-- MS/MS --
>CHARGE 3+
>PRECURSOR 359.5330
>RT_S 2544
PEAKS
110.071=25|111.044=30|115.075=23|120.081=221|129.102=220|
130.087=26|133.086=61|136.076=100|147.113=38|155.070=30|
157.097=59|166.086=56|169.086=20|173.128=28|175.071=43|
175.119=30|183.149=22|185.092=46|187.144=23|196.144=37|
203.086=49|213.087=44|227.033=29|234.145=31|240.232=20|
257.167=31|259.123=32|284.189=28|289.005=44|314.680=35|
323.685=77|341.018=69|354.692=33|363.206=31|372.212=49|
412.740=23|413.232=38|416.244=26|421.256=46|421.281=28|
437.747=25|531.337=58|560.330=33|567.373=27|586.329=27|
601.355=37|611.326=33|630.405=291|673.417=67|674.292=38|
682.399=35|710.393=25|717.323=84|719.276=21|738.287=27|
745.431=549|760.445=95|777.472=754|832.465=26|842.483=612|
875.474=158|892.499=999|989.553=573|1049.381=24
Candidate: SPDSLRRVF (prob. 99%)
Modified residues: none; Monoisotopic mass: 1075.5774 Da; Explained intensity: 49%; Bond coverage: 5 of 8; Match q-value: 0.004; Organism: Homo sapiens; Order not shown by the fragments: S4-R6, R7-V8
Explained peaks: 892.499 = y7; 777.472 = y6; 989.553 = y8; 120.081 = Imm-F; 875.474 = y7-NH3; 760.445 = y6-NH3; 673.417 = y5-NH3; 157.097 = a2; 166.086 = y1; 421.256 = y3; 185.092 = b2; 213.087 = internal PD; 560.330 = y4-NH3; 437.747 = y7-H2O++

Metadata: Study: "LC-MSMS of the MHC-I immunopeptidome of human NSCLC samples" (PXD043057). Material from Homo sapiens was analysed. Proteogenomic study of the MHC class I immunopeptidome of primary non-small cell lung cancer tumors, using sample-specific RNA-seq databases to identify MHC I-associated peptides and classify them as mutated or unmutated tumor antigens. All runs are tumor samples from individual patients, some injected twice, with no treatment or control groups. These peptides were analyzed without prior protease digestion. The mass spectrometer used for acquisition was orbitrap.